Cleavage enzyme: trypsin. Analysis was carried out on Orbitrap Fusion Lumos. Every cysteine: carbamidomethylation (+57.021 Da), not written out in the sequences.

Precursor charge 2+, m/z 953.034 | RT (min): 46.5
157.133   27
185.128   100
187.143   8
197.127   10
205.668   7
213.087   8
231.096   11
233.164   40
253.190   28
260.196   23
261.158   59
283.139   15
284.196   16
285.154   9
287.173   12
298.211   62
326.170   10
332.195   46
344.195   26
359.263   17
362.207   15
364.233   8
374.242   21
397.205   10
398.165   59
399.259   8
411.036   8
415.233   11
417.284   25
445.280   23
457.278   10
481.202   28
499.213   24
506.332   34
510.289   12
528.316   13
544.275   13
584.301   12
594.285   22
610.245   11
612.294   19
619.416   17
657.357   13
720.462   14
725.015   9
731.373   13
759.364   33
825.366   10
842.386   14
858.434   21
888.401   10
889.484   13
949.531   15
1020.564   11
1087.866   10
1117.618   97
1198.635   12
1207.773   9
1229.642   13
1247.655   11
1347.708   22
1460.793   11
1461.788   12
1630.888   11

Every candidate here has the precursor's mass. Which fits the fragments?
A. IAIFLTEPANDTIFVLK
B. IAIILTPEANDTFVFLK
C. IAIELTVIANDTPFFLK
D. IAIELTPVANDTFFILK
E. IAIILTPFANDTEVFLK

Answer: A

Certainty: 99%
Fragment matches:
157.133 → a2
185.128 → b2
260.196 → y2
283.139 → internal PAN
298.211 → b3
332.195 → internal AIF
344.195 → internal FLT-H2O
359.263 → y3
362.207 → internal FLT
374.242 → internal IFL
398.165 → internal PAND
417.284 → a4
445.280 → b4
499.213 → internal PANDT
506.332 → y4
612.294 → internal PANDTI
619.416 → y5
720.462 → y6
949.531 → y8
1020.564 → y9
1117.618 → y10
1229.642 → y11-NH3
1347.708 → y12
1460.793 → y13
1461.788 → y13 isotope